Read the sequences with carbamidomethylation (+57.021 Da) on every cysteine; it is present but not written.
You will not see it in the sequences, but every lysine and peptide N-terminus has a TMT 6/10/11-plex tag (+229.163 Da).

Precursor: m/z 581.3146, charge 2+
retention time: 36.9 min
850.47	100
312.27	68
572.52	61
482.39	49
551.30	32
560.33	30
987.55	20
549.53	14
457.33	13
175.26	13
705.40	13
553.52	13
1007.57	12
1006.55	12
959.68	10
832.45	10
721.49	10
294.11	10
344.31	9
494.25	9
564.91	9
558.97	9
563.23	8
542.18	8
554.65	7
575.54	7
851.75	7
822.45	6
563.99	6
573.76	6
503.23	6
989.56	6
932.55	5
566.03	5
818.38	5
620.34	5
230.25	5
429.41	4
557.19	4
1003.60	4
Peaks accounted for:
175.26 y1 +R
312.27 y2 +H
705.40 y5 +YTE
818.38 y6 +I
344.31 b1 +N
457.33 b2 +I
620.34 b3 +Y
721.49 b4 +T
850.47 b5 +E
987.55 b6 +H
494.25 b6 2+
832.45 b5-H2O
429.41 a2
822.45 a5
572.52 prec-H2O 2+
Match: NIYTEHR (almost certain, 99%)
Modifications: only the fixed ones
Calculated monoisotopic mass: 1160.6141 Da
Precursor error: +0.5 ppm
Explained intensity: 55%
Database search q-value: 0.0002
Organism: Paratrimastix pyriformis
Observed mass: 1160.615 Da
Order not fixed by the main ion series: none

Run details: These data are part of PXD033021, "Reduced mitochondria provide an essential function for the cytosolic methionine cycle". The sample derives from Paratrimastix pyriformis. The proteins had been digested by trypsin. The instrument was Orbitrap Fusion, and the fragmentation method was CID. Fragment tolerance: 0.5 m/z.